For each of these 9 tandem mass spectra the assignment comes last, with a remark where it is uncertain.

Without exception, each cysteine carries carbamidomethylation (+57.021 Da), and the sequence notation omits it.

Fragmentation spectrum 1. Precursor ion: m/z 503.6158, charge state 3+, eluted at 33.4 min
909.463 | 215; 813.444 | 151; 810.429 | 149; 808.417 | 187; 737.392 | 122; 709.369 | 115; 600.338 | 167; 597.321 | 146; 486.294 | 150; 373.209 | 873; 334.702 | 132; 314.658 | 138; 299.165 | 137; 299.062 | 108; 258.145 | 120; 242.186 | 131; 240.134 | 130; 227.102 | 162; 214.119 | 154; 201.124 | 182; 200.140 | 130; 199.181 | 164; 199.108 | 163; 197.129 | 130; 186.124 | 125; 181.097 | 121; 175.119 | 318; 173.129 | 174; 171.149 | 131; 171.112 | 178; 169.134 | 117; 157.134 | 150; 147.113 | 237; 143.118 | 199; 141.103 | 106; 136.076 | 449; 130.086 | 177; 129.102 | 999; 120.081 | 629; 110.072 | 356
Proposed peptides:
1. IKEEPVNVNIPEK 0.99
Share of listed intensity explained: 39% | Source protein: Lysine-specific demethylase RSBN1L (RSBN1L, Q6PCB5) | Protein's organism: Homo sapiens
Interpreted peaks:
909.463 | 215 = unassigned; 813.444 | 151 = y7; 810.429 | 149 = b7; 808.417 | 187 = unassigned; 737.392 | 122 = unassigned; 709.369 | 115 = unassigned; 600.338 | 167 = y5; 597.321 | 146 = b5; 486.294 | 150 = y4; 373.209 | 873 = y3; 334.702 | 132 = unassigned; 314.658 | 138 = unassigned; 299.165 | 137 = b5(2+); 299.062 | 108 = unassigned; 258.145 | 120 = y2-H2O; 242.186 | 131 = b2; 240.134 | 130 = unassigned; 227.102 | 162 = unassigned; 214.119 | 154 = unassigned; 201.124 | 182 = unassigned; 200.140 | 130 = unassigned; 199.181 | 164 = unassigned; 199.108 | 163 = unassigned; 197.129 | 130 = unassigned; 186.124 | 125 = unassigned; 181.097 | 121 = unassigned; 175.119 | 318 = unassigned; 173.129 | 174 = unassigned; 171.149 | 131 = unassigned; 171.112 | 178 = unassigned; 169.134 | 117 = unassigned; 157.134 | 150 = unassigned; 147.113 | 237 = y1; 143.118 | 199 = unassigned; 141.103 | 106 = unassigned; 136.076 | 449 = unassigned; 130.086 | 177 = y1-NH3; 129.102 | 999 = y1-H2O; 120.081 | 629 = unassigned; 110.072 | 356 = unassigned

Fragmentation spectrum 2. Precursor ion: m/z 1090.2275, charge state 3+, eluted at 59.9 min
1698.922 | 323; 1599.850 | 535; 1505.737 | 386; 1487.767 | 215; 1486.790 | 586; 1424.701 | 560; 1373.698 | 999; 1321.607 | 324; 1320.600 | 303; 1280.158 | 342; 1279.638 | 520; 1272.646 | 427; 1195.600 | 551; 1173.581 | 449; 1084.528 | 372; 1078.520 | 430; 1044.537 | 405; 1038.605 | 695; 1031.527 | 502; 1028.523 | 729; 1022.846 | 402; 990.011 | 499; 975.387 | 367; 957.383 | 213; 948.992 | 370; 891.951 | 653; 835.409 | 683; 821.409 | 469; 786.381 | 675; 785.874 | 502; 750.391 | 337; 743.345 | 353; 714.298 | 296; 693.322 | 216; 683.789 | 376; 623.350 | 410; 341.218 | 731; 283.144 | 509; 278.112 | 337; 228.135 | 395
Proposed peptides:
1. GKPNWEHLNEDLHVLITVEDAQNRAEIK 0.90
Share of listed intensity explained: 47% | Source protein: KH domain-containing RNA-binding protein QKI (QKI, Q96PU8) | Protein's organism: Homo sapiens
Interpreted peaks:
1698.922 | 323 = y15; 1599.850 | 535 = y14; 1505.737 | 386 = unassigned; 1487.767 | 215 = unassigned; 1486.790 | 586 = y13; 1424.701 | 560 = unassigned; 1373.698 | 999 = y12; 1321.607 | 324 = b11 iso1; 1320.600 | 303 = b11; 1280.158 | 342 = unassigned; 1279.638 | 520 = unassigned; 1272.646 | 427 = y11; 1195.600 | 551 = unassigned; 1173.581 | 449 = y10; 1084.528 | 372 = unassigned; 1078.520 | 430 = unassigned; 1044.537 | 405 = y9; 1038.605 | 695 = unassigned; 1031.527 | 502 = unassigned; 1028.523 | 729 = y26(3+); 1022.846 | 402 = unassigned; 990.011 | 499 = b17-H2O(2+); 975.387 | 367 = unassigned; 957.383 | 213 = unassigned; 948.992 | 370 = unassigned; 891.951 | 653 = b15(2+); 835.409 | 683 = b14(2+); 821.409 | 469 = unassigned; 786.381 | 675 = b13(2+) iso1; 785.874 | 502 = b13(2+); 750.391 | 337 = unassigned; 743.345 | 353 = unassigned; 714.298 | 296 = unassigned; 693.322 | 216 = unassigned; 683.789 | 376 = unassigned; 623.350 | 410 = unassigned; 341.218 | 731 = unassigned; 283.144 | 509 = b5-H2O(2+); 278.112 | 337 = unassigned; 228.135 | 395 = unassigned

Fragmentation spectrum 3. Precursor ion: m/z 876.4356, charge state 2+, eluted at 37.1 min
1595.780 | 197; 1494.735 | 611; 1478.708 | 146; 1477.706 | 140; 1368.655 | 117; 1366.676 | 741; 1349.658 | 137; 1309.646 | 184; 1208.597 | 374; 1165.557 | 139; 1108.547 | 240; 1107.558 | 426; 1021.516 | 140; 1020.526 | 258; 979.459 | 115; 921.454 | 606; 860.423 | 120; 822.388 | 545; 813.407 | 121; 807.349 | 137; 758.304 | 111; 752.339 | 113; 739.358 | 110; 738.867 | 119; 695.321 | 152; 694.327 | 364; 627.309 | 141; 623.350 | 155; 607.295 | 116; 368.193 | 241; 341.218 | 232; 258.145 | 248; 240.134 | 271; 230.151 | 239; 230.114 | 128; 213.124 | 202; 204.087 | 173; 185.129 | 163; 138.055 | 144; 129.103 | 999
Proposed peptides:
1. KEQGKLM(+15.99)GMNEITEK 0.90
Share of listed intensity explained: 42% | Source protein: AP-3 complex subunit beta-2 (AP3B2, Q13367) | Protein's organism: Homo sapiens
Interpreted peaks:
1595.780 | 197 = unassigned; 1494.735 | 611 = y13; 1478.708 | 146 = y13-NH3 iso1; 1477.706 | 140 = y13-NH3; 1368.655 | 117 = unassigned; 1366.676 | 741 = y12; 1349.658 | 137 = y12-NH3; 1309.646 | 184 = y11; 1208.597 | 374 = unassigned; 1165.557 | 139 = unassigned; 1108.547 | 240 = unassigned; 1107.558 | 426 = unassigned; 1021.516 | 140 = unassigned; 1020.526 | 258 = unassigned; 979.459 | 115 = unassigned; 921.454 | 606 = unassigned; 860.423 | 120 = unassigned; 822.388 | 545 = unassigned; 813.407 | 121 = unassigned; 807.349 | 137 = unassigned; 758.304 | 111 = unassigned; 752.339 | 113 = unassigned; 739.358 | 110 = y13-NH3(2+); 738.867 | 119 = b13(2+); 695.321 | 152 = unassigned; 694.327 | 364 = unassigned; 627.309 | 141 = unassigned; 623.350 | 155 = unassigned; 607.295 | 116 = unassigned; 368.193 | 241 = b3-H2O; 341.218 | 232 = unassigned; 258.145 | 248 = b2; 240.134 | 271 = b2-H2O; 230.151 | 239 = a2; 230.114 | 128 = unassigned; 213.124 | 202 = unassigned; 204.087 | 173 = unassigned; 185.129 | 163 = unassigned; 138.055 | 144 = unassigned; 129.103 | 999 = y1-H2O

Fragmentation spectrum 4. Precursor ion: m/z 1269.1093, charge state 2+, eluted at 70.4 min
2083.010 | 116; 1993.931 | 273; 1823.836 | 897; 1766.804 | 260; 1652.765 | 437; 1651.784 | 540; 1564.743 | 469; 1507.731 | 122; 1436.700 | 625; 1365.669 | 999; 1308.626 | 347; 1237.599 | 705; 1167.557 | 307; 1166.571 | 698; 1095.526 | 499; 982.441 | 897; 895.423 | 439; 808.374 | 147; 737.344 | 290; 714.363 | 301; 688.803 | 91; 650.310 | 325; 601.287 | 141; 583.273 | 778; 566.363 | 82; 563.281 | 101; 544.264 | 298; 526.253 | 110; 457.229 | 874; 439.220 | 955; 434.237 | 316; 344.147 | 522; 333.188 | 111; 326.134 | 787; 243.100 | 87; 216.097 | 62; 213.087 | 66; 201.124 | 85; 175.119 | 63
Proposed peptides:
1. (+42.01)-AETLSGLGDSGAAGAAALSSASSETGTR 0.90
Share of listed intensity explained: 93% | Source protein: Scaffold attachment factor B1 (SAFB, Q15424) | Protein's organism: Homo sapiens
Interpreted peaks:
2083.010 | 116 = unassigned; 1993.931 | 273 = y23; 1823.836 | 897 = y21; 1766.804 | 260 = y20; 1652.765 | 437 = unassigned; 1651.784 | 540 = y19; 1564.743 | 469 = y18; 1507.731 | 122 = y17; 1436.700 | 625 = y16; 1365.669 | 999 = y15; 1308.626 | 347 = y14; 1237.599 | 705 = y13; 1167.557 | 307 = unassigned; 1166.571 | 698 = y12; 1095.526 | 499 = y11; 982.441 | 897 = y10; 895.423 | 439 = y9; 808.374 | 147 = y8; 737.344 | 290 = y7; 714.363 | 301 = b7; 688.803 | 91 = unassigned; 650.310 | 325 = y6; 601.287 | 141 = b6; 583.273 | 778 = b6-H2O; 566.363 | 82 = unassigned; 563.281 | 101 = y5; 544.264 | 298 = b5; 526.253 | 110 = b5-H2O; 457.229 | 874 = b4; 439.220 | 955 = b4-H2O; 434.237 | 316 = y4; 344.147 | 522 = b3; 333.188 | 111 = y3; 326.134 | 787 = b3-H2O; 243.100 | 87 = b2; 216.097 | 62 = internal SGA; 213.087 | 66 = unassigned; 201.124 | 85 = internal LS; 175.119 | 63 = y1

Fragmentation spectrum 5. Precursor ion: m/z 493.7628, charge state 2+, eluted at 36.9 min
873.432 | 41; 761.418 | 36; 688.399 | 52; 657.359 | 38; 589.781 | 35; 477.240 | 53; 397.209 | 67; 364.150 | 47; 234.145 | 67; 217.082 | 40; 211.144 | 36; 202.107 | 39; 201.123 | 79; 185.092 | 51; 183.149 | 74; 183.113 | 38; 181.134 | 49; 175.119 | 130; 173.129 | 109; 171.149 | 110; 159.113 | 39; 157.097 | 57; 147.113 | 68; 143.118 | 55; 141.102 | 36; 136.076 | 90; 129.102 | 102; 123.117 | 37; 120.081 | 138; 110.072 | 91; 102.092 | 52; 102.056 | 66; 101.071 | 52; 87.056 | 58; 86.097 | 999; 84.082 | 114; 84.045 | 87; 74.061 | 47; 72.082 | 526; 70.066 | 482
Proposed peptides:
1. LSEFIYSK 0.99
Share of listed intensity explained: 51% | Source protein: Protein TASOR (TASOR, Q9UK61) | Protein's organism: Homo sapiens
Interpreted peaks:
873.432 | 41 = y7; 761.418 | 36 = unassigned; 688.399 | 52 = unassigned; 657.359 | 38 = y5; 589.781 | 35 = unassigned; 477.240 | 53 = b4; 397.209 | 67 = y3; 364.150 | 47 = internal SEF; 234.145 | 67 = y2; 217.082 | 40 = internal SE; 211.144 | 36 = unassigned; 202.107 | 39 = unassigned; 201.123 | 79 = b2; 185.092 | 51 = unassigned; 183.149 | 74 = unassigned; 183.113 | 38 = b2-H2O; 181.134 | 49 = unassigned; 175.119 | 130 = unassigned; 173.129 | 109 = a2; 171.149 | 110 = unassigned; 159.113 | 39 = unassigned; 157.097 | 57 = unassigned; 147.113 | 68 = y1; 143.118 | 55 = unassigned; 141.102 | 36 = unassigned; 136.076 | 90 = imm Y; 129.102 | 102 = y1-H2O; 123.117 | 37 = unassigned; 120.081 | 138 = imm F; 110.072 | 91 = unassigned; 102.092 | 52 = unassigned; 102.056 | 66 = imm E; 101.071 | 52 = unassigned; 87.056 | 58 = unassigned; 86.097 | 999 = imm L/I; 84.082 | 114 = imm K-NH3; 84.045 | 87 = imm E-H2O; 74.061 | 47 = unassigned; 72.082 | 526 = unassigned; 70.066 | 482 = unassigned

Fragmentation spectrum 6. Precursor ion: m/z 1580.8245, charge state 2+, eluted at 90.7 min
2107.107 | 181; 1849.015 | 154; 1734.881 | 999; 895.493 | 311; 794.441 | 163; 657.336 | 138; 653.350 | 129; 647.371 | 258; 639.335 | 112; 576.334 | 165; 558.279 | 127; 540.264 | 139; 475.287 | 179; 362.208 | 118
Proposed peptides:
1. LVTVDEIGEVEELPLNESADITFATLNTK 0.90
Share of listed intensity explained: 77% | Source protein: Zinc finger protein 638 (ZNF638, Q14966) | Protein's organism: Homo sapiens
Interpreted peaks:
2107.107 | 181 = unassigned; 1849.015 | 154 = unassigned; 1734.881 | 999 = y16; 895.493 | 311 = y8; 794.441 | 163 = y7; 657.336 | 138 = b6; 653.350 | 129 = unassigned; 647.371 | 258 = y6; 639.335 | 112 = b6-H2O; 576.334 | 165 = y5; 558.279 | 127 = unassigned; 540.264 | 139 = unassigned; 475.287 | 179 = y4; 362.208 | 118 = y3

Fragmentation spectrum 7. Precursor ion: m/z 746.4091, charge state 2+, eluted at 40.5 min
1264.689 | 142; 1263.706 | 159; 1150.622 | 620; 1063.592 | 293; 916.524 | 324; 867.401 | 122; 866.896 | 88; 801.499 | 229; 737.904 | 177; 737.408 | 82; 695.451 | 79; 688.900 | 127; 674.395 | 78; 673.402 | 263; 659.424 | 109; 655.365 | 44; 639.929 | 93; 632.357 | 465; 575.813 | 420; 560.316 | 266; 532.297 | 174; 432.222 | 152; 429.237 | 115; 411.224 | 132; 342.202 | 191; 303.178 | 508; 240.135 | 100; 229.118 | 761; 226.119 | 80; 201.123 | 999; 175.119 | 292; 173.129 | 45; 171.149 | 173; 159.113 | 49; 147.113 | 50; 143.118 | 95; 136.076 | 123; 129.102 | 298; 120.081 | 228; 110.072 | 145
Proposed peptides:
1. DILSFDKIKEQR 0.99
Share of listed intensity explained: 78% | Source protein: Scaffold attachment factor B2 (SAFB2, Q14151) | Protein's organism: Homo sapiens
Interpreted peaks:
1264.689 | 142 = unassigned; 1263.706 | 159 = y10; 1150.622 | 620 = y9; 1063.592 | 293 = y8; 916.524 | 324 = y7; 867.401 | 122 = unassigned; 866.896 | 88 = unassigned; 801.499 | 229 = y6; 737.904 | 177 = parent-NH3(2+); 737.408 | 82 = parent-H2O(2+); 695.451 | 79 = unassigned; 688.900 | 127 = y11(2+); 674.395 | 78 = unassigned; 673.402 | 263 = y5; 659.424 | 109 = unassigned; 655.365 | 44 = unassigned; 639.929 | 93 = unassigned; 632.357 | 465 = y10(2+); 575.813 | 420 = y9(2+); 560.316 | 266 = y4; 532.297 | 174 = y8(2+); 432.222 | 152 = y3; 429.237 | 115 = b4; 411.224 | 132 = b4-H2O; 342.202 | 191 = b3; 303.178 | 508 = y2; 240.135 | 100 = unassigned; 229.118 | 761 = b2; 226.119 | 80 = unassigned; 201.123 | 999 = a2; 175.119 | 292 = y1; 173.129 | 45 = unassigned; 171.149 | 173 = unassigned; 159.113 | 49 = unassigned; 147.113 | 50 = unassigned; 143.118 | 95 = unassigned; 136.076 | 123 = unassigned; 129.102 | 298 = unassigned; 120.081 | 228 = imm F; 110.072 | 145 = unassigned

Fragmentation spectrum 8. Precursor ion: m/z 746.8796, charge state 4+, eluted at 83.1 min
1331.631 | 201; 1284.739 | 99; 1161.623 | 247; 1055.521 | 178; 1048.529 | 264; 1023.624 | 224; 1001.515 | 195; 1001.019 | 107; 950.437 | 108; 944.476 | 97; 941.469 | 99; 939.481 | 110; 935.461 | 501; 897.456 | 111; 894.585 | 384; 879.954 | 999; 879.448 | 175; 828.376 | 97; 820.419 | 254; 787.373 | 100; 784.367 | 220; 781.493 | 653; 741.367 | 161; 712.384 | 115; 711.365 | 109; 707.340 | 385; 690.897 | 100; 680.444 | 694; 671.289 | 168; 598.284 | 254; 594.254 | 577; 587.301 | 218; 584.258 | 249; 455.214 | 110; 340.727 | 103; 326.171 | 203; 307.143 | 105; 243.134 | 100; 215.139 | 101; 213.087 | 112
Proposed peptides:
1. VTPDIEESLLEPENEKILDILGETCK 0.90
Share of listed intensity explained: 58% | Source protein: Scaffold attachment factor B2 (SAFB2, Q14151) | Protein's organism: Homo sapiens
Interpreted peaks:
1331.631 | 201 = unassigned; 1284.739 | 99 = unassigned; 1161.623 | 247 = y10; 1055.521 | 178 = unassigned; 1048.529 | 264 = y9; 1023.624 | 224 = unassigned; 1001.515 | 195 = y17(2+) iso1; 1001.019 | 107 = y17(2+); 950.437 | 108 = unassigned; 944.476 | 97 = y16(2+); 941.469 | 99 = unassigned; 939.481 | 110 = unassigned; 935.461 | 501 = y8; 897.456 | 111 = unassigned; 894.585 | 384 = unassigned; 879.954 | 999 = y15(2+); 879.448 | 175 = unassigned; 828.376 | 97 = unassigned; 820.419 | 254 = y7; 787.373 | 100 = unassigned; 784.367 | 220 = b7; 781.493 | 653 = unassigned; 741.367 | 161 = unassigned; 712.384 | 115 = unassigned; 711.365 | 109 = internal PENEKI; 707.340 | 385 = y6; 690.897 | 100 = unassigned; 680.444 | 694 = unassigned; 671.289 | 168 = internal PDIEES; 598.284 | 254 = internal PENEK; 594.254 | 577 = y5; 587.301 | 218 = unassigned; 584.258 | 249 = internal PDIEE; 455.214 | 110 = internal PDIE; 340.727 | 103 = unassigned; 326.171 | 203 = internal PDI; 307.143 | 105 = y2; 243.134 | 100 = internal IE; 215.139 | 101 = internal IE-CO; 213.087 | 112 = internal PD

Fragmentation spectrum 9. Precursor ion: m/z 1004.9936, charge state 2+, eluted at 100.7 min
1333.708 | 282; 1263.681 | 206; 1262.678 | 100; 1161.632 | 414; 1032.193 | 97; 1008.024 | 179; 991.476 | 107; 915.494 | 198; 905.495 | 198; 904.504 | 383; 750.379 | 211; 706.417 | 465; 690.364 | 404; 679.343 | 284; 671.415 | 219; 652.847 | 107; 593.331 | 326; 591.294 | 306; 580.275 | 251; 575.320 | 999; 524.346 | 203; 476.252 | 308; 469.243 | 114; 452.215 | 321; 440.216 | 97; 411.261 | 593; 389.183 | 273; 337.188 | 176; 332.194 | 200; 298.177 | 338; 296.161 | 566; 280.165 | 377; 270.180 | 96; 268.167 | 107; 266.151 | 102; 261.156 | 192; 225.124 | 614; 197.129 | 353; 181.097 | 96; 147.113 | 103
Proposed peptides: none found

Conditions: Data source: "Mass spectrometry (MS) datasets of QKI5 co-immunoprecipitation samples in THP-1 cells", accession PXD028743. Biological source: Homo sapiens. Co-immunoprecipitation of the RNA-binding protein QKI5 from nuclear lysates of THP-1 monocytic leukemia cells, followed by LC-MS/MS, to identify QKI5-interacting proteins. QKI5 pull-downs are compared with an IgG control pull-down. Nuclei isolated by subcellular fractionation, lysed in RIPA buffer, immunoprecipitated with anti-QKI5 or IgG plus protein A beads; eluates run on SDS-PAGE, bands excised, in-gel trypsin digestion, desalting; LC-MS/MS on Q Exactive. Sample details: strain: THP-1; material: nuclear lysate; treatment: anti-QKI5 immunoprecipitation. The peptides come from proteins digested with trypsin. Instrument and fragmentation method: Q Exactive, HCD.